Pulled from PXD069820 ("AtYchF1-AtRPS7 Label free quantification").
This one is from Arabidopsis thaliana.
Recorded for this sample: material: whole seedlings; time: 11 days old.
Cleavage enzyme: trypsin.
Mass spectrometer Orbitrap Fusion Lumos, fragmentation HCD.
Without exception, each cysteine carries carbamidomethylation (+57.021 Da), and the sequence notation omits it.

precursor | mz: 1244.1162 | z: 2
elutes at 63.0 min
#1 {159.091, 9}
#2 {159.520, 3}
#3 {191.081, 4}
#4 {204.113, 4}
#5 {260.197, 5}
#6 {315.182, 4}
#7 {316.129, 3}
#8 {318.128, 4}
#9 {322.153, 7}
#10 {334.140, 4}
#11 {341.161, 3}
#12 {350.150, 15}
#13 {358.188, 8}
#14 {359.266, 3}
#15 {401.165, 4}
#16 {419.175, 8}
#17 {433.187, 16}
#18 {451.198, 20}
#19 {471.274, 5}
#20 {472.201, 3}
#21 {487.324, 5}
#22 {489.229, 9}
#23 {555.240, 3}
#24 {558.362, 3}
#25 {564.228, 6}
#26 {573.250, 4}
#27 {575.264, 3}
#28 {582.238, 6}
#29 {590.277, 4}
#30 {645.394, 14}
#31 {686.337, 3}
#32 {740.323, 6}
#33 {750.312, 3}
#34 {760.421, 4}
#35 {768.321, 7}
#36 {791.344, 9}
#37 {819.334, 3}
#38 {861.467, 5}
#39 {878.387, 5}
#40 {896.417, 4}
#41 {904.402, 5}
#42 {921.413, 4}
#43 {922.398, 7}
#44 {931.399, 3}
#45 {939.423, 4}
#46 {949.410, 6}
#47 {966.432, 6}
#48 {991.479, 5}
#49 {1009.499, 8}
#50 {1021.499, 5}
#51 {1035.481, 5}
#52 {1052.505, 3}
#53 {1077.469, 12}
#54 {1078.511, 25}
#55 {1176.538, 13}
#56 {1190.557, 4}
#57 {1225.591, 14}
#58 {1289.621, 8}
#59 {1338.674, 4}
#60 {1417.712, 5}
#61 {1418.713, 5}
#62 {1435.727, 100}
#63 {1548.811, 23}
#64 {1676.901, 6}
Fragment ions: immonium W (159.091); y2 (260.197); int MW (318.128); a2 (322.153); b2 (350.150); int WK(carb) (358.188); y3 (359.266); int WTM-18 (401.165); int WTM (419.175); b3-18 (433.187); b3 (451.198); int WK(carb)L (471.274); y4 (487.324); int MWK(carb) (489.229); y5 (558.362); b4-18 (564.228); int PLFGC (575.264); b4 (582.238); int TMWK(carb) (590.277); y6 (645.394); a5 (740.323); b5-18 (750.312); y7 (760.421); b5 (768.321); y8 (861.467); b6-18 (921.413); b6-17 (922.398); b6 (939.423); y9 (1021.499); b7-17 (1035.481); b7 (1052.505); y10 (1078.511); y11 (1225.591); y12 (1338.674); y13-18 (1417.712); y13-18+i (1418.713); y13 (1435.727); y14 (1548.811)
What it could be: {"YWTMWK(carb)LPLFGCTDSAQVLK": 0.90}
Calculated mass: 2486.2127 Da
Cleavages seen: 17 of 19
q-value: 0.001